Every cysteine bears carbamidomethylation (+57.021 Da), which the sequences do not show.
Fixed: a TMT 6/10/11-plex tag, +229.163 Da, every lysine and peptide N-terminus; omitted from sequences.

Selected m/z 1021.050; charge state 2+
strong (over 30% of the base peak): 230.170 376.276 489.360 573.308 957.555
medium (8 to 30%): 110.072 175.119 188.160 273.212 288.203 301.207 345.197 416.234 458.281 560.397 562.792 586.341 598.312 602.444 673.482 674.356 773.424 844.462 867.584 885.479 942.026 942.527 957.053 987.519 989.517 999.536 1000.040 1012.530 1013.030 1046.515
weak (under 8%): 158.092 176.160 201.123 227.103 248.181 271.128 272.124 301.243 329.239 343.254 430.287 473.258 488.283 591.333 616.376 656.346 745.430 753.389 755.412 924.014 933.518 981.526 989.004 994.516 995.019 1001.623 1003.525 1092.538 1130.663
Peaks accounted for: intact tag 230.170, b1 345.197, y1 376.276, a2 430.287, b2 458.281, y2 489.360, b3 573.308, y3 602.444, b4-H2O 656.346, b4 674.356, a5 745.430, b5-H2O 755.412, b5 773.424, b6 844.462, parent-NH3++ 1012.530, parent-NH3++ iso1 1013.030, b8 1046.515
Best match: DLDTVASDM(ox)M(ox)VLLK (firm, 99%)
Chemical formula: C82[13C]8H155N17[15N]2O29S2; Backbone bonds with an ion: 10 of 13; Order not shown by the fragments: S7-D8, M9-V11

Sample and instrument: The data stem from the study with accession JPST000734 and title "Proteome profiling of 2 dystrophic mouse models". The sample material stems from Mus musculus. The sample: strain: C57BL/6 background; material: tibialis anterior muscle; health: mixed: healthy and Duchenne muscular dystrophy models; multiplexed genotypes: wild type, mdx, mdx52 (3 mice each); fraction: IEF fraction 07. For digestion, trypsin was used. Instrument: Q Exactive; fragmentation: HCD.